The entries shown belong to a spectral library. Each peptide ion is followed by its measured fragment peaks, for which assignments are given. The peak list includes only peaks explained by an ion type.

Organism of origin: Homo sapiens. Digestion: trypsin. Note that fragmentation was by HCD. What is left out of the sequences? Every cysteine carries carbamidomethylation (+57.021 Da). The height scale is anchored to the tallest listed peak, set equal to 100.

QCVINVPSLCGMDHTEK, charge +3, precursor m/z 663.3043
102.055 (rel. int. 16) [imm. E]
110.071 (rel. int. 30) [imm. H]
129.102 (rel. int. 60) [y_1-18]
130.086 (rel. int. 42) [y_1-17]
133.043 (rel. int. 18) [imm. C(cam)]
147.113 (rel. int. 72) [y_1]
157.097 (rel. int. 16) [internal-PS-28]
185.092 (rel. int. 23) [internal-PS]
228.134 (rel. int. 29) [internal-IN]
258.144 (rel. int. 43) [y_2-18]
272.069 (rel. int. 38) [b_2-17]
276.155 (rel. int. 41) [y_2]
289.095 (rel. int. 16) [b_2]
327.202 (rel. int. 23) [internal-VIN]
371.137 (rel. int. 41) [b_3-17]
388.162 (rel. int. 15) [b_3]
514.263 (rel. int. 20) [y_4]
597.281 (rel. int. 40) [b_5-18]
615.292 (rel. int. 16) [b_5]
629.279 (rel. int. 15) [y_5]
637.777 (rel. int. 100) [y_11^2]
696.348 (rel. int. 40) [b_6-18]
697.336 (rel. int. 34) [b_6-17]
714.358 (rel. int. 17) [b_6]
817.346 (rel. int. 39) [y_7]
977.379 (rel. int. 42) [y_8]
1090.456 (rel. int. 17) [y_9]
1177.494 (rel. int. 25) [y_10]
1274.549 (rel. int. 62) [y_11]
Chance of being right: 0.99

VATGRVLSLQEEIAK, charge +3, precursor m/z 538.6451
101.071 (rel. int. 7) [imm. Q]
102.055 (rel. int. 9) [imm. E]
129.102 (rel. int. 42) [y_1-18]
130.086 (rel. int. 17) [y_1-17]
143.118 (rel. int. 65) [a_2]
147.113 (rel. int. 32) [y_1]
171.113 (rel. int. 40) [b_2]
201.123 (rel. int. 6) [y_2-17]
218.150 (rel. int. 33) [y_2]
331.233 (rel. int. 11) [y_3]
460.276 (rel. int. 6) [y_4]
589.319 (rel. int. 14) [y_5]
671.886 (rel. int. 13) [y_12^2]
700.346 (rel. int. 9) [y_6-17]
717.377 (rel. int. 15) [y_6]
722.410 (rel. int. 100) [y_13^2]
748.925 (rel. int. 24) [y_14-18^2]
757.929 (rel. int. 76) [y_14^2]
766.461 (rel. int. 6) [b_8-18]
784.466 (rel. int. 9) [b_8]
917.490 (rel. int. 8) [y_8]
Chance of being right: 0.99

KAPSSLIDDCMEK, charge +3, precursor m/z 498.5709
102.055 (rel. int. 21) [imm. E]
129.102 (rel. int. 83) [y_1-18]
130.086 (rel. int. 24) [y_1-17]
133.043 (rel. int. 17) [imm. C(cam)]
147.113 (rel. int. 34) [y_1]
173.128 (rel. int. 28) [internal-SL-28]
201.123 (rel. int. 18) [internal-SL]
258.144 (rel. int. 12) [y_2-18]
272.124 (rel. int. 12) [internal-PSS]
276.155 (rel. int. 12) [y_2]
367.198 (rel. int. 10) [b_4-17]
385.208 (rel. int. 31) [internal-PSSL]
391.092 (rel. int. 18) [internal-DDC]
407.194 (rel. int. 10) [y_3]
453.247 (rel. int. 14) [b_5-18]
471.256 (rel. int. 27) [b_5]
556.344 (rel. int. 12) [a_6]
566.331 (rel. int. 13) [b_6-18]
567.225 (rel. int. 21) [y_4]
567.314 (rel. int. 16) [b_6-17]
584.342 (rel. int. 55) [b_6]
682.251 (rel. int. 26) [y_5]
797.278 (rel. int. 100) [y_6]
910.360 (rel. int. 28) [y_7]
Chance of being right: 0.99